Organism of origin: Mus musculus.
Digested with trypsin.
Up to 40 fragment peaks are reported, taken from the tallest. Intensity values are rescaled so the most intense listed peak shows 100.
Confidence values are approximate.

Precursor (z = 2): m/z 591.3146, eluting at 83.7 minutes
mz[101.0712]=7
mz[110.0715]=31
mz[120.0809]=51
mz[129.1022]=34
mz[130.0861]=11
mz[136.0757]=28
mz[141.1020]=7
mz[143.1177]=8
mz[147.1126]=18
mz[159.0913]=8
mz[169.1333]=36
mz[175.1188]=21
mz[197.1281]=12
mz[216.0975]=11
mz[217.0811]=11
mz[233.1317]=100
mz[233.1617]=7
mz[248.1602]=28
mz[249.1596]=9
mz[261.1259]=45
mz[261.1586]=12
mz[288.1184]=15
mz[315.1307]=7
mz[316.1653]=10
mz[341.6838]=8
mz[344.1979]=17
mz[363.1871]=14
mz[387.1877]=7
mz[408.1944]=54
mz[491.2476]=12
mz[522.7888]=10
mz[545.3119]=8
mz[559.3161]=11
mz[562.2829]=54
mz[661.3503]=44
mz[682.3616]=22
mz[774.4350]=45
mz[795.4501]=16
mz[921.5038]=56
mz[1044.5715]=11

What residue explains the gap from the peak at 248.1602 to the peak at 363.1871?
The residue mass of aspartate (D) is 115.0269, which matches the gap of 115.0269.

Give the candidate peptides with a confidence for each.
M(ox)LFLVAQDTK
Probability correct: 0.99

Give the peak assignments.
101.0712 immonium Q; 120.0809 immonium F; 129.1022 y1-H2O; 130.0861 y1-NH3; 147.1126 y1; 197.1281 b2-CH4SO; 217.0811 int(DT); 233.1317 a2; 248.1602 y2; 261.1259 b2; 261.1586 int(LF); 315.1307 int(AQD); 344.1979 b3-CH4SO; 363.1871 y3; 408.1944 b3; 491.2476 y4; 559.3161 precursor-CH4SO²⁺; 562.2829 y5; 661.3503 y6; 774.4350 y7; 921.5038 y8

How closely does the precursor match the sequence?
Taking 591.3154 as the calculated m/z, the error equals -1.3 ppm.